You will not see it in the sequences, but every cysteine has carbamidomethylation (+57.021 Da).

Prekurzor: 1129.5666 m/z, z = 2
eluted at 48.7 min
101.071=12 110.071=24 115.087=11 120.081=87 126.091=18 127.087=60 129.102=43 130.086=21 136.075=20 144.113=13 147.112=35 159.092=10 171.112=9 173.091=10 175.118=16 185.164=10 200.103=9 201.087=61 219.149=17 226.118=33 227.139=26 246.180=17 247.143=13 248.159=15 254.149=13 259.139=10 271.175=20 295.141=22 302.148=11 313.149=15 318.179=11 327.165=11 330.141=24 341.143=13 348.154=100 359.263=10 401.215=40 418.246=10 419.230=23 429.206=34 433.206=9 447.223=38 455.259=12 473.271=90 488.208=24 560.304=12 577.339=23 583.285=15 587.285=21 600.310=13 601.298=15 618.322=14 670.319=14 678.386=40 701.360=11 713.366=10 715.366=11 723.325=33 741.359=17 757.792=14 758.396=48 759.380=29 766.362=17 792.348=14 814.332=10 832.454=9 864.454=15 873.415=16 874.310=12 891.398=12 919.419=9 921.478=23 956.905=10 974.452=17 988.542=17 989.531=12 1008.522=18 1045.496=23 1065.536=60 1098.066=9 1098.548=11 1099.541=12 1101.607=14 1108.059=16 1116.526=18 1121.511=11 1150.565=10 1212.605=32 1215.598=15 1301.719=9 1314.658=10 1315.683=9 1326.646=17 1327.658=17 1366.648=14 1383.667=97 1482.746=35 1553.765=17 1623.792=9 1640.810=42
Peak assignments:
ion	m/z
y1	147.112
y2	248.159
y4	473.271
y6	701.360
y7	758.396
y8	873.415
y9	974.452
y10	1045.496
y11	1116.526
y12	1215.598
y13	1314.658
y21^2+	1065.536
b3	200.103
y1-H2O	129.102
y1-NH3	130.086
y4-H2O	455.259
y5-NH3	587.285
y7-NH3	741.359
b9-NH3	814.332
b16-H2O	1482.746
a2	101.071
internal PQT	327.165
Possible identities:
* GAAQM(+15.99)DGAILVVAATDGPMPQTK - 99%
Modified residues: oxidation on M5; Precursor mass error: +4.6 ppm; Intensity explained: 25%; Termini: one end was not made by the enzyme; Residues whose order the peaks leave open: G1-A2, Q4-L10, P18-M19, P20-Q21

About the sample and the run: Organism(s): Streptomyces coelicolor. For digestion, trypsin was used. MS instrument: Q Exactive HF-X | fragmentation: HCD.